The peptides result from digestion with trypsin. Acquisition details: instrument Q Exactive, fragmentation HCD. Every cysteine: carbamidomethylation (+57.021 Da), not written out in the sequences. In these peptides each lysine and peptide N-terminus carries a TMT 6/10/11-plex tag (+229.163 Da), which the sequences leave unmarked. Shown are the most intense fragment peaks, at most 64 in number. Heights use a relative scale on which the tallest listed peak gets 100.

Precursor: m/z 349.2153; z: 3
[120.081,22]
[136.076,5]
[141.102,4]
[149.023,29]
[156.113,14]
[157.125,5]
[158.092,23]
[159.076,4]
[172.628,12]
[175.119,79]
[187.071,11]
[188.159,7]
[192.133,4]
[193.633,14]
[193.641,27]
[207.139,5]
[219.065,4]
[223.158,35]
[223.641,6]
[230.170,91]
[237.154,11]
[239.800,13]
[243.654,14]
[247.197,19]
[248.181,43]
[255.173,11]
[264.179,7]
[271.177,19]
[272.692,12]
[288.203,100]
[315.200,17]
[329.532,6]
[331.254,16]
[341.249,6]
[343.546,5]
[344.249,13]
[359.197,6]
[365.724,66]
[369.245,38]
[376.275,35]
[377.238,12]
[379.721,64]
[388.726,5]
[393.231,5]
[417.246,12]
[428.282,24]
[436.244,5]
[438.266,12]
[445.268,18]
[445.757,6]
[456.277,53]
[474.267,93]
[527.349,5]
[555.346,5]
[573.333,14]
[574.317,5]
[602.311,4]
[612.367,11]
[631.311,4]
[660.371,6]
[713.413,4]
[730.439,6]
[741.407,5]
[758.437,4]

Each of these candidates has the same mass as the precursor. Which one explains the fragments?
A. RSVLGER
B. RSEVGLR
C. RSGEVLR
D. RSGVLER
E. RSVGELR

Pick E, RSVGELR.

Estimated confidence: secure
Peaks accounted for: y1-NH3 at 158.092, int(GE-CO) at 159.076, y1 at 175.119, int(GE) at 187.071, b1(2+) at 193.641, whole tag at 230.170, b2(2+) at 237.154, y2-NH3 at 271.177, y2 at 288.203, b4(2+) at 315.200, b5(2+) at 379.721, y3 at 417.246, b2-NH3 at 456.277, y4 at 474.267, b3-NH3 at 555.346, y5 at 573.333, b4-NH3 at 612.367, y6 at 660.371, a5 at 730.439, b5-NH3 at 741.407, b5 at 758.437